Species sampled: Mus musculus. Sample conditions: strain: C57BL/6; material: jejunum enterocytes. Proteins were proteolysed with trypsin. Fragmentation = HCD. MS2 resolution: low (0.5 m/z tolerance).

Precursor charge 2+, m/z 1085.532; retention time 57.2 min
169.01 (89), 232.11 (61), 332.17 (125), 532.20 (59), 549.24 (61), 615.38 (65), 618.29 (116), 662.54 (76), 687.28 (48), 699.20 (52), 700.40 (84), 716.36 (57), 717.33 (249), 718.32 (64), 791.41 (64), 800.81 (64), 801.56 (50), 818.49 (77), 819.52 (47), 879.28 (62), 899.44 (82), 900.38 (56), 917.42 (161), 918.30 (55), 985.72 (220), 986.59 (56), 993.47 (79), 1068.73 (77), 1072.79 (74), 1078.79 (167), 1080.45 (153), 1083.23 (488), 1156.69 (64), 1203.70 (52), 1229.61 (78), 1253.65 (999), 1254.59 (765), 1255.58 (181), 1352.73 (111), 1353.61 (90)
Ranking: {"LSPAYTGQVPYNYNQLEGR": "confident, 99%"}
Elemental formula: C97H144N26O31; Theoretical neutral mass: 2169.0491 Da; Explained intensity: 59%; Backbone bonds with an ion: 8 of 18; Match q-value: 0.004; Protein match: Isoform 2 of Spectrin beta chain, non-erythrocytic 1 (Sptbn1, Q62261-2)
Peaks accounted for: y10 1253.65; y10 M+1 1254.59; y17++ 985.72; b9 917.42; y10-H2O++ 618.29; y11 1352.73; y11 M+1 1353.61; b9-H2O 899.44; y8 993.47; b8 818.49; a7 662.54; b6-H2O 615.38; y9 1156.69; y2 232.11; b5 532.20; y6 716.36; b9-H2O M+1 900.38; b9 M+1 918.30; b8-NH3 801.56; b8 M+1 819.52